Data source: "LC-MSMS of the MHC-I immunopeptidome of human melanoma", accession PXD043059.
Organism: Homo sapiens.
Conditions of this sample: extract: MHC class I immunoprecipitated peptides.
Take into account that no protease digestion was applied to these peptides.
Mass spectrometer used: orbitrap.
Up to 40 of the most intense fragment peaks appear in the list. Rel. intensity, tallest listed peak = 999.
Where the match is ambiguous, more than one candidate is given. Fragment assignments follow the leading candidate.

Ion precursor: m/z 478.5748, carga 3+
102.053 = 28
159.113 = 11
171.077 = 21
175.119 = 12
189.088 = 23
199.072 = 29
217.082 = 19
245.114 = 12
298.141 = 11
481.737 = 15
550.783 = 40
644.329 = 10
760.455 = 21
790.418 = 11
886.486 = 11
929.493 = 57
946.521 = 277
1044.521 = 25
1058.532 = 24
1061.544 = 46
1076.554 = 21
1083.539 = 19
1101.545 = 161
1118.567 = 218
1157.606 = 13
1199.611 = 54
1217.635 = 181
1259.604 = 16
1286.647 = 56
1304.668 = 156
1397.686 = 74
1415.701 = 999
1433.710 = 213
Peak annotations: a1 at 102.053 | y1 at 175.119 | a2 at 189.088 | b2-H2O at 199.072 | b2 at 217.082 | b3-H2O at 298.141 | y10-H2O^2 at 550.783 | y12-NH3^2 at 644.329 | y6 at 760.455 | y8-NH3 at 929.493 | y8 at 946.521 | y9-NH3 at 1044.521 | y9 at 1061.544 | y10-NH3 at 1101.545 | y10 at 1118.567 | y11 at 1217.635 | b12 at 1259.604 | y12 at 1304.668 | precursor at 1433.710
Best candidate: ESVGDGERVSRSR (99%)
Mods: none
Calculated mass: 1432.7019 Da
Mass error: +0.5 ppm
Cleavages seen: 7 of 12
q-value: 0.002
Protein: Alpha-2-macroglobulin receptor-associated protein (LRPAP1, P30533)
Residues: 309-321
Organism: Homo sapiens
Measured neutral mass: 1432.703 Da
Residues whose order the peaks leave open: G6-E7, R8-S12